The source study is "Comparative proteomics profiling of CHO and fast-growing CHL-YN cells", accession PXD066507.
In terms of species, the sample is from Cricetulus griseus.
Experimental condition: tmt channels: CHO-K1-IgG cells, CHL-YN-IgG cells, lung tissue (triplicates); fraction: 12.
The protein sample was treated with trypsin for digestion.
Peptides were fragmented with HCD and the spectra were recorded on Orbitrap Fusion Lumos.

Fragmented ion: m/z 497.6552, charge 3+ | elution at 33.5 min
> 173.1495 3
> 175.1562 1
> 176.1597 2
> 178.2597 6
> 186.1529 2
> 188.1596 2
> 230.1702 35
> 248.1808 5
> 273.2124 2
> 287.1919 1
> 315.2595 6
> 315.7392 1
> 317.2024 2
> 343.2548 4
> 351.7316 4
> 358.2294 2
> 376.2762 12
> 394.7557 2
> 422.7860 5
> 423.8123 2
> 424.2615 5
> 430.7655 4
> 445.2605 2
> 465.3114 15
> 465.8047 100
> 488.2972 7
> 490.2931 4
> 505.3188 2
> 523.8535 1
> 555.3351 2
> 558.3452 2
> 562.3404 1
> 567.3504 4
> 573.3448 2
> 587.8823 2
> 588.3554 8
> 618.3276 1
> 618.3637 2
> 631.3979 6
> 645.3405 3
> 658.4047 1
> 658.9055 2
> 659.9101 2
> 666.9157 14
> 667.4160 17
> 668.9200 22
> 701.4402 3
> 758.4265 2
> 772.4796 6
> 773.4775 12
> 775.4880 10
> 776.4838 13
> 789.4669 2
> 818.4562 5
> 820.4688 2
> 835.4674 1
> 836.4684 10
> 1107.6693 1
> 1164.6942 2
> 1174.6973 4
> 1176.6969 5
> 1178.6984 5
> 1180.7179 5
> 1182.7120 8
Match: [TMT6plex]-SQAELK[TMT6plex]K[TMT6plex] (fairly confident, 90%)
Modified residues: a TMT 6/10/11-plex tag on the N-terminus, a TMT 6/10/11-plex tag on K6 and a TMT 6/10/11-plex tag on K7
Formula: C58[13C]12H122N13[15N]3O18
Cleavages seen: 5 of 6
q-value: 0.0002
Stretches of unproven order: A3-E4
Peaks accounted for:
y(1): 376.2762
y(3)++: 423.8123
y(5)++: 523.8535
y(6)++: 587.8823
b(1): 317.2024
b(2): 445.2605
b(4): 645.3405
b(5): 758.4265
b(6)++: 558.3452
intact tag: 230.1702